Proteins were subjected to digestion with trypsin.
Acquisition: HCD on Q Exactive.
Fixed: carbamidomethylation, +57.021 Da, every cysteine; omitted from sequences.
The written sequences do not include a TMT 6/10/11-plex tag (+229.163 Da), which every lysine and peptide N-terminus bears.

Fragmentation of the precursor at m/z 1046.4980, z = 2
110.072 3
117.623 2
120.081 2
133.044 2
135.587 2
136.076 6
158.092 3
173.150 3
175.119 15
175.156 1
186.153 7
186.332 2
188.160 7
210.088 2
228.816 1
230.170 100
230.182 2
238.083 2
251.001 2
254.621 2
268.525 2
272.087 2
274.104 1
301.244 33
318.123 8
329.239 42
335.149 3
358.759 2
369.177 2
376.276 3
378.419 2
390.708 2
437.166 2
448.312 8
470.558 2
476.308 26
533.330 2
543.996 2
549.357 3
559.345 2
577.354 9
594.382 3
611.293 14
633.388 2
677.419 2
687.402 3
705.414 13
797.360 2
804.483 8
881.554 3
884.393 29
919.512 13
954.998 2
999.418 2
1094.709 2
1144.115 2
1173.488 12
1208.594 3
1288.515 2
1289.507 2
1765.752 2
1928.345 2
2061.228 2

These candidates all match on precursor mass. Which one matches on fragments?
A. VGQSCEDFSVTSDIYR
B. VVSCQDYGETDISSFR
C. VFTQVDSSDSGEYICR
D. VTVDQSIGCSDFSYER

VFTQVDSSDSGEYICR, labeled C. Matches (b and y ions) = 2 for A, 2 for B, 15 for C and 2 for D.

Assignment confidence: confident
Peak assignments:
| m/z | ion |
|---|---|
| 175.119 | y1 |
| 335.149 | y2 |
| 611.293 | y4 |
| 797.360 | y6 |
| 884.393 | y7 |
| 999.418 | y8 |
| 1173.488 | y10 |
| 1288.515 | y11 |
| 329.239 | b1 |
| 476.308 | b2 |
| 577.354 | b3 |
| 705.414 | b4 |
| 804.483 | b5 |
| 919.512 | b6 |
| 1208.594 | b9 |
| 158.092 | y1-NH3 |
| 318.123 | y2-NH3 |
| 559.345 | b3-H2O |
| 687.402 | b4-H2O |
| 301.244 | a1 |
| 448.312 | a2 |
| 549.357 | a3 |
| 677.419 | a4 |
| 274.104 | internal-SGE |
| 437.166 | internal-SGEY |
| 120.081 | immonium F |
| 133.044 | immonium C(cam) |
| 136.076 | immonium Y |
| 230.170 | intact tag |
| 1289.507 | y11 isotope |